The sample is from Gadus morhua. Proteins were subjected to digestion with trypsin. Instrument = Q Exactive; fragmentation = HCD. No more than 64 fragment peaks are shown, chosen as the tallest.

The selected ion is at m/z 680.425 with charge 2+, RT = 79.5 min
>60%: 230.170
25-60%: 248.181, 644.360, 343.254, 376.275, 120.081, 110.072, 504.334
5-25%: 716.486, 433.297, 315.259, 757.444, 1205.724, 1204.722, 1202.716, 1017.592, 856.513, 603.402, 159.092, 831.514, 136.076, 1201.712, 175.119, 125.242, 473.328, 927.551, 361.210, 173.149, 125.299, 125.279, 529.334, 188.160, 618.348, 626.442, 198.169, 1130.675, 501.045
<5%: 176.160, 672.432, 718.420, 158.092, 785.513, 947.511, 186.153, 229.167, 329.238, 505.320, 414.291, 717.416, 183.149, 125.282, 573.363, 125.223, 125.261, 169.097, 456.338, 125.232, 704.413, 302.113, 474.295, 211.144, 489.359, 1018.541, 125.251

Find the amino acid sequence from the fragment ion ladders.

The precursor ion at m/z 680.425 carries charge 2+, so its neutral mass is 1358.835 Da.

From the C-terminus, the y series, with water plus one proton (19.018) as its origin:
y1 376.275: +357.257 = K(+229.16)
y2 433.297: +57.022 = G
y3 504.334: +71.037 = A
y4 603.402: +99.068 = V
y5 716.486: +113.084 = L/I
y6 831.514: +115.028 = D
y7 1017.592: +186.078 = W
Step from the final y ion to the whole peptide (MH+): 342.25 = L/I with the terminal +229.16

b ions: N-terminus first, starting mass one proton (1.007):
b1 343.254: +342.247 = L/I with the terminal +229.16
b2 529.334: +186.080 = W
b3 644.360: +115.026 = D
b4 757.444: +113.084 = L/I
b5 856.513: +99.069 = V
b6 927.551: +71.038 = A
Difference between MH+ less water and the last b ion: 414.28 = a mass that would fit G + K(+229.16)

The matched peptide is [+229.1629]-LWDLVAGK[+229.1629], calculated mass 1358.833 Da. The mass differences alone cannot distinguish L from I.

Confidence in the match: 0.99
Fragment matches: y1 = 376.275, y2 = 433.297, y3 = 504.334, y4 = 603.402, y5 = 716.486, y6 = 831.514, y7 = 1017.592, b1 = 343.254, b2 = 529.334, b3 = 644.360, b4 = 757.444, b5 = 856.513, b6 = 927.551, a1 = 315.259, Imm-W = 159.092, whole tag = 230.170